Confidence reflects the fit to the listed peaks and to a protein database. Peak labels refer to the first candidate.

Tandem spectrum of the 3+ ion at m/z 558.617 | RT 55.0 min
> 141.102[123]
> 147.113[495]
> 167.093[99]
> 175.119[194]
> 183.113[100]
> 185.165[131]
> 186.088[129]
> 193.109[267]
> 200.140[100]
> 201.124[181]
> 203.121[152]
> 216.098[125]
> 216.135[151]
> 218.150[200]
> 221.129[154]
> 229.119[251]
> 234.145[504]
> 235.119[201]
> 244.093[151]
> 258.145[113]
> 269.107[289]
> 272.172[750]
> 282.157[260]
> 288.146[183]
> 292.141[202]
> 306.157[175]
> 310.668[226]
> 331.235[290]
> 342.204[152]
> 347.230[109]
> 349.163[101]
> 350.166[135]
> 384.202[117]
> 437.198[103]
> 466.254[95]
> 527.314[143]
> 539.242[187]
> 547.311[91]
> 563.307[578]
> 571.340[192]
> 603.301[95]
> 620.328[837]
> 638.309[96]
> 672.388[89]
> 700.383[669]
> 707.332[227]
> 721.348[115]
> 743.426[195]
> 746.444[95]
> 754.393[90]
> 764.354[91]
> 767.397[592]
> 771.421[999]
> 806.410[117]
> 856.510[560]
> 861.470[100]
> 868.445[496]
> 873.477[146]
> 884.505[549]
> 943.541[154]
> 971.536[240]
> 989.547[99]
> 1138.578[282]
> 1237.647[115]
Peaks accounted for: 175.119 is y1 +R; 272.172 is y2 +P; 466.254 is y3 +H[Carbamidomethyl]; 563.307 is y4 +P; 282.157 is y4^2; 620.328 is y5 +G; 310.668 is y5^2; 767.397 is y6 +F; 384.202 is y6^2; 868.445 is y7 +T; 1138.578 is y11; 1237.647 is y12 +V; 306.157 is b3 +APH; 437.198 is b4 +M; 707.332 is b8; 603.301 is y5-NH3; 288.146 is b3-H2O; 141.102 is a2; 258.145 is int(GVT); 349.163 is int(GPH[Carbamidomethyl])
Call: APHMVGGGVTFGPH[Carbamidomethyl]PR
Reliability: 0.90
Also possible: none in contention
Formula: C74H112N24O19S | Calculated monoisotopic mass: 1672.8256 Da | Backbone bonds with an ion: 11 of 15 | Species: Fusobacterium nucleatum | Observed mass: 1672.829 Da | Residues the ladder does not order: A1-H3

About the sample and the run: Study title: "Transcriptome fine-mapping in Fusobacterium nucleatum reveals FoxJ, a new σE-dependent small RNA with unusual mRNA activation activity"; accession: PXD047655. Species sampled: Fusobacterium nucleatum subsp. nucleatum ATCC 23726. Sample conditions: strain: ATCC 23726; material: cells; genome: NZ_CP028109.1. The protein sample was treated with trypsin for digestion. Acquisition: HCD on Orbitrap Fusion.